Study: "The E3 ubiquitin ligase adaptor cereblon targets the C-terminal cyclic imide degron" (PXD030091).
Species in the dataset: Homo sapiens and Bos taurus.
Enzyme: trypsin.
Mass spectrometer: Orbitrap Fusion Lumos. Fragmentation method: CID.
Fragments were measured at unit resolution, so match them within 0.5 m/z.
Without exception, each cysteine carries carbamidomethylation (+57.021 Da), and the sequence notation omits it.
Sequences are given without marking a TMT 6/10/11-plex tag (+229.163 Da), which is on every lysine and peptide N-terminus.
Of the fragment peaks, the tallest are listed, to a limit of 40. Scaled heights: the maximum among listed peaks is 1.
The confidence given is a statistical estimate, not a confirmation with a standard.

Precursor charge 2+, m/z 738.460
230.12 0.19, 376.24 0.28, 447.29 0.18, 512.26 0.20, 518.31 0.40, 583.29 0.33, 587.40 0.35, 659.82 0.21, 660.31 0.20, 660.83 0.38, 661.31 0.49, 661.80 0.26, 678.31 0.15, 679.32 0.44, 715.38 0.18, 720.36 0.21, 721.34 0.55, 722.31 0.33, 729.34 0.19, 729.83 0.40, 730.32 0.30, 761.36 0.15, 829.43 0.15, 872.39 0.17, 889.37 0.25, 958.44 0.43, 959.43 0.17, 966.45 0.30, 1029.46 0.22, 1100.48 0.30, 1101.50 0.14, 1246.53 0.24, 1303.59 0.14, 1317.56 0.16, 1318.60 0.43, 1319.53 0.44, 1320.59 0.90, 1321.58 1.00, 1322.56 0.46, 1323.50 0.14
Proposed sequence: KQNEAAK
Estimated confidence: 0.99
Calculated monoisotopic mass: 1474.9076 Da; Intensity explained: 33%; Bond coverage: 6 of 6; Protein: Nucleolar and coiled-body phosphoprotein 1 (NOLC1, Q14978); Location: 587-593; Organism: Homo sapiens; Order taken from the database: none
Matched peaks:
230.12 0.19 (n/a), 376.24 0.28 (y1+), 447.29 0.18 (y2+), 512.26 0.20 (n/a), 518.31 0.40 (y3+), 583.29 0.33 (n/a), 587.40 0.35 (b1+), 659.82 0.21 (n/a), 660.31 0.20 (n/a), 660.83 0.38 (n/a), 661.31 0.49 (n/a), 661.80 0.26 (n/a), 678.31 0.15 (n/a), 679.32 0.44 (n/a), 715.38 0.18 (b2+), 720.36 0.21 (n/a), 721.34 0.55 (n/a), 722.31 0.33 (n/a), 729.34 0.19 (n/a), 729.83 0.40 (precursor-H2O++), 730.32 0.30 (precursor-NH3++), 761.36 0.15 (y5+), 829.43 0.15 (b3+), 872.39 0.17 (y6-NH3+), 889.37 0.25 (y6+), 958.44 0.43 (b4+), 959.43 0.17 (b4+ iso1), 966.45 0.30 (n/a), 1029.46 0.22 (b5+), 1100.48 0.30 (b6+), 1101.50 0.14 (b6+ iso1), 1246.53 0.24 (n/a), 1303.59 0.14 (n/a), 1317.56 0.16 (n/a), 1318.60 0.43 (n/a), 1319.53 0.44 (n/a), 1320.59 0.90 (n/a), 1321.58 1.00 (n/a), 1322.56 0.46 (n/a), 1323.50 0.14 (n/a)